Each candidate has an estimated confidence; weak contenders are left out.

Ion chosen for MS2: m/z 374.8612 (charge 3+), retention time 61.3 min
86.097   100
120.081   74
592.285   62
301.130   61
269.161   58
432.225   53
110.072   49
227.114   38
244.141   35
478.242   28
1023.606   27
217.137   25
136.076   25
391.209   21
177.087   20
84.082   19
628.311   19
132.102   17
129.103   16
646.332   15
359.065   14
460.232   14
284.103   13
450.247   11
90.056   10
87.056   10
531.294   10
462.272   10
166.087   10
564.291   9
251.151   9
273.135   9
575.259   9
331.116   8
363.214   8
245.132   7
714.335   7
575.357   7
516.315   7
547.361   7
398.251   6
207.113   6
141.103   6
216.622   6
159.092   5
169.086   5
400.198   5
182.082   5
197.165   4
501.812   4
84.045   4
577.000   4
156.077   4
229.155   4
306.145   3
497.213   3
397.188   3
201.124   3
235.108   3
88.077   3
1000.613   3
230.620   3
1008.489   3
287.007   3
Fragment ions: 132.10 is y1 +L | 269.16 is y2 +H | 432.23 is y3 +Y | 531.29 is y4 +V | 244.14 is b2 +SR | 391.21 is b3 +F | 478.24 is b4 +S | 592.29 is b5 +N | 251.15 is y2-H2O | 628.31 is y5-NH3 | 227.11 is b2-NH3 | 460.23 is b4-H2O | 230.62 is b4-H2O++ | 575.26 is b5-NH3 | 363.21 is a3 | 450.25 is a4 | 564.29 is a5 | 207.11 is internal FS-CO | 235.11 is internal FS | 273.14 is internal YH-CO | 301.13 is internal YH | 400.20 is internal VYH | 86.10 is imm L/I | 87.06 is imm N | 110.07 is imm H | 120.08 is imm F | 136.08 is imm Y
Candidate: SRFSNVYHL
Probability correct: 99%
PTMs: none; Molecular formula: C51H75N15O14; Calculated mass: 1121.5618 Da; Mass error: -0.0 ppm; Explained intensity: 71%; From protein: PITH domain-containing protein 1 (PITHD1, Q9GZP4); Protein positions: 144-152

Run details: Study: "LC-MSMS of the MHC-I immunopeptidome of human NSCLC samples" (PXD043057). The origin of the sample is Homo sapiens. Sample details: material: lung tumor tissue; clinical group: non-small cell lung carcinoma; extract: MHC class I immunoprecipitation (W6/32), eluted peptides. The experiment did not involve protease digestion of the sample. Spectra from orbitrap.